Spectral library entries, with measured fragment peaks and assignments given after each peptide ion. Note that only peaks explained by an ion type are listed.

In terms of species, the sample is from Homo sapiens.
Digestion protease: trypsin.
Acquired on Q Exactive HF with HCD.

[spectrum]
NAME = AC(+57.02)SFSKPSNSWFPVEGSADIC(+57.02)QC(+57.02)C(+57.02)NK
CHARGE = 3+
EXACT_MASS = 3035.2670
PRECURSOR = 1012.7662
mass, abundance, Ion
120.081, 67, F immonium
129.102, 53, y1-H2O
147.113, 18, y1
159.092, 100, W immonium
169.134, 82, PV-CO internal
197.129, 53, PV internal
216.134, 20, SK internal
232.075, 35, b2
261.156, 21, y2
299.136, 15, PSN internal
319.107, 19, b3
326.171, 65, PVE internal
421.187, 30, y3
581.217, 53, y4
681.299, 18, b6
692.250, 15, y5-NH3
709.275, 19, y5
719.315, 16, PSNSWF internal
810.828, 15, y14-NH3^2
819.339, 55, y14^2
869.307, 89, y6
892.871, 22, y15^2
982.391, 43, y7
1066.458, 28, b10
1097.416, 50, y8
1168.446, 37, y9
1252.542, 23, b11
1255.485, 28, y10
1312.506, 93, y11
1399.613, 59, b12
1441.552, 50, y12
1540.608, 15, y13
1637.670, 56, y14
Confidence in the match: secure

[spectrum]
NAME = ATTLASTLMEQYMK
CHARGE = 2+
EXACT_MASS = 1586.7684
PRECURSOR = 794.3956
mass, abundance, Ion
129.102, 89, y1-H2O
130.086, 52, y1-NH3
136.076, 49, Y immonium
145.097, 16, a2
147.113, 67, y1
155.082, 28, b2-H2O
256.129, 100, b3-H2O
274.140, 22, b3
278.153, 17, y2
369.213, 38, b4-H2O
440.250, 22, b5-H2O
441.217, 29, y3
458.261, 15, b5
569.277, 31, y4
698.319, 35, y5
829.357, 48, y6
942.443, 35, y7
1043.493, 35, y8
1130.522, 93, y9
1201.561, 79, y10
Confidence in the match: secure